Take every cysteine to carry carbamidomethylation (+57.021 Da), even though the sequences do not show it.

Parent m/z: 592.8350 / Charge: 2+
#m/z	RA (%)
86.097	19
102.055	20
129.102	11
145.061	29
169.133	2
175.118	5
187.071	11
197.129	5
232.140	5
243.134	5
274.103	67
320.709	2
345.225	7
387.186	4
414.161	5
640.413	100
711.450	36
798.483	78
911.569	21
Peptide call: SGELSAPVVIGR (99%)
Mods: none | Monoisotopic mass: 1183.6561 Da | Precursor mass error: -0.5 ppm | Bond coverage: 8 of 11 | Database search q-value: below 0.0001 | Source protein: Urocanate hydratase (hutU, Q88CZ6) | Location: 431-442 | Organism: Pseudomonas putida | Neutral mass: 1183.655 Da
Fragment matches:
| m/z | ion |
|---|---|
| 86.097 | Imm-L/I |
| 102.055 | Imm-E |
| 145.061 | b2 |
| 169.133 | PV-CO internal |
| 175.118 | y1 |
| 187.071 | GE internal |
| 197.129 | PV internal |
| 232.140 | y2 |
| 243.134 | EL internal |
| 274.103 | b3 |
| 320.709 | y6 2+ |
| 345.225 | y3 |
| 387.186 | b4 |
| 640.413 | y6 |
| 711.450 | y7 |
| 798.483 | y8 |
| 911.569 | y9 |

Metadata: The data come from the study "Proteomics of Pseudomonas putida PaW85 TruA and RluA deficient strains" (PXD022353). Organism of origin: Pseudomonas putida KT2440. Recorded for this sample: strain: PaW85 (KT2440 isogenic); material: whole cells; genotype: truA deletion; medium: M9 glucose + casamino acids; time: mid-log phase. The enzyme used for digestion was trypsin. The instrument used was LTQ Orbitrap XL.